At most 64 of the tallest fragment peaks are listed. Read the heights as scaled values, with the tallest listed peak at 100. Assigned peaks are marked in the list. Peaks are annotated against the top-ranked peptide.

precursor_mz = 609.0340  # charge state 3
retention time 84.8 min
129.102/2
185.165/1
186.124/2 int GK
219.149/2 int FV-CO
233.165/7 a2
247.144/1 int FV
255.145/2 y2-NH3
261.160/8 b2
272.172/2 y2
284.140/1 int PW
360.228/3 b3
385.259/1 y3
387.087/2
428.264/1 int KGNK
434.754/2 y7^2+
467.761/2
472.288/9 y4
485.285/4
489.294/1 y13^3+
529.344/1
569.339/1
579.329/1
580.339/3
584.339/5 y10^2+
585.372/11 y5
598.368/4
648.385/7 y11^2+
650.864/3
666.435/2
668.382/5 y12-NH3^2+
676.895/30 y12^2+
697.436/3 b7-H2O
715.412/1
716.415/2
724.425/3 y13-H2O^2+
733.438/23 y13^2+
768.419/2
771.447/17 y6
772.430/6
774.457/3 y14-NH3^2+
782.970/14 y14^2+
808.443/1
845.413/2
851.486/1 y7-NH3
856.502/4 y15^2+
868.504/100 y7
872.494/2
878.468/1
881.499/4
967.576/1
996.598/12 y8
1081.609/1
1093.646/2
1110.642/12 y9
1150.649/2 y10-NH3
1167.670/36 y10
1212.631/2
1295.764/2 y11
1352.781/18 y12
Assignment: IFVIGKGNKPWISLPR
Estimated confidence: 99%
Runners-up: none found
PTMs: none
Molecular formula: C88H141N23O19
Calculated monoisotopic mass: 1824.0774 Da
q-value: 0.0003
Stretches of unproven order: P15-R16

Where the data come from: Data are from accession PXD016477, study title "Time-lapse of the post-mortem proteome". The sample material stems from Mus musculus. This study follows the proteome of the mouse mandible (dentary) through post-mortem time to see which cellular pathways persist or change after death. Dentaries from adult male mice kept at 21 °C after death were collected at 1, 3, 6, 24, 96, 168 and 720 h post-mortem, with three or four dentaries per time point, and compared by label-free spectral counting. Recorded for this sample: strain: CBB6F1; material: mandible (dentary); genotype: wild type; treatment: post-mortem at 21 °C; time: 24 h post-mortem. Proteins were subjected to digestion with trypsin. Acquired on Q Exactive.